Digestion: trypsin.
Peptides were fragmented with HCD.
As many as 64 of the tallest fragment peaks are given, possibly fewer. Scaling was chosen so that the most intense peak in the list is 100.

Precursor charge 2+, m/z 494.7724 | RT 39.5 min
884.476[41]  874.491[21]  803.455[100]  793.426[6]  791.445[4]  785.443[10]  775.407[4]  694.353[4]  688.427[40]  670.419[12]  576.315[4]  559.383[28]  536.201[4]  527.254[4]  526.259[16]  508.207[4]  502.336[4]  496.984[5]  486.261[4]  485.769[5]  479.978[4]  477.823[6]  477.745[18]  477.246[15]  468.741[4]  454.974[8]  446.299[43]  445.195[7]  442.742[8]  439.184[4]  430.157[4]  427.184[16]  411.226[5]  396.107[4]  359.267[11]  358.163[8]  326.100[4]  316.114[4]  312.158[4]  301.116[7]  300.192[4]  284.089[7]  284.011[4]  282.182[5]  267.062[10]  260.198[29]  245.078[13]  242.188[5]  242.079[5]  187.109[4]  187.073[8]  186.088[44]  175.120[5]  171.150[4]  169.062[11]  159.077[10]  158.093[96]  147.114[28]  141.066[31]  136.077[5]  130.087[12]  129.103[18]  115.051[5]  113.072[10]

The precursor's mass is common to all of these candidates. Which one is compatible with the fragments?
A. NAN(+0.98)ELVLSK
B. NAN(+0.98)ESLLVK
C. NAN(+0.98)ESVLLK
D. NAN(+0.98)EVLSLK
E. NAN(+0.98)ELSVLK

E (NAN(+0.98)ELSVLK).

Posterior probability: 0.99
Assigned peaks:
y_7: 803.455
a_2: 158.093
b_2: 186.088
y_4: 446.299
y_6: 688.427
y_2: 260.198
y_1: 147.114
y_5: 559.383
y_8: 874.491
y_1-H2O: 129.103
N(+0.98)E internal: 245.078
y_6-H2O: 670.419
y_1-NH3: 130.087
y_3: 359.267
b_2-NH3: 169.062
AN(+0.98)-CO internal: 159.077
y_7-H2O: 785.443
AN(+0.98) internal: 187.073
N(+0.98)EL internal: 358.163
b_3-NH3: 284.089
N(+0.98)ELS internal: 445.195
b_3: 301.116
y_2-H2O: 242.188
LSV-H2O internal: 282.182
prec-H2O^2+: 485.769
LSV internal: 300.192
SV internal: 187.109
AN(+0.98)E internal: 316.114
prec-NH3^2+: 486.261
b_4: 430.157